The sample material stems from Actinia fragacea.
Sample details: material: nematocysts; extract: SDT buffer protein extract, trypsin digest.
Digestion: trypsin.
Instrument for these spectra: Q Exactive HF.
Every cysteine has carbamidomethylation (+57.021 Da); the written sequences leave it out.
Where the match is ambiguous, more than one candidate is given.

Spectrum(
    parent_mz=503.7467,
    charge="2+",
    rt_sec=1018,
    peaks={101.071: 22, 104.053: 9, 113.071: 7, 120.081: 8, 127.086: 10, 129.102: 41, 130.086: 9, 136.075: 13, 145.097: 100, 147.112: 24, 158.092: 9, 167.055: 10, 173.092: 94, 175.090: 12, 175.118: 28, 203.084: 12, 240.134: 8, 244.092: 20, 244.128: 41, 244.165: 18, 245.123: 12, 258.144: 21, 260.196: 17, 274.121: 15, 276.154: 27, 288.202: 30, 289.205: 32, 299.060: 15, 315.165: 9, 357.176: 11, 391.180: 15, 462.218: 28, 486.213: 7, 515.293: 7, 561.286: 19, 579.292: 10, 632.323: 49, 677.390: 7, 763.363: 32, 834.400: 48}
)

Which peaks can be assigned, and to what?
a_2 145.10, b_2 173.09, y_6 632.32, y_8 834.40, y_1-H2O 129.10, b_3 244.13, y_7 763.36, y_4 462.22, y_2 276.15, y_1 147.11, y_2-H2O 258.14, y_5 561.29, y_3 391.18, int. AAM 274.12, int. AM 203.08, int. AM-CO 175.09, int. AVAD 357.18, y_1-NH3 130.09, imm. M 104.05

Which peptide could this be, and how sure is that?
{"TAAMAVADEK": 0.99}

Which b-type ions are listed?
b2 and b3.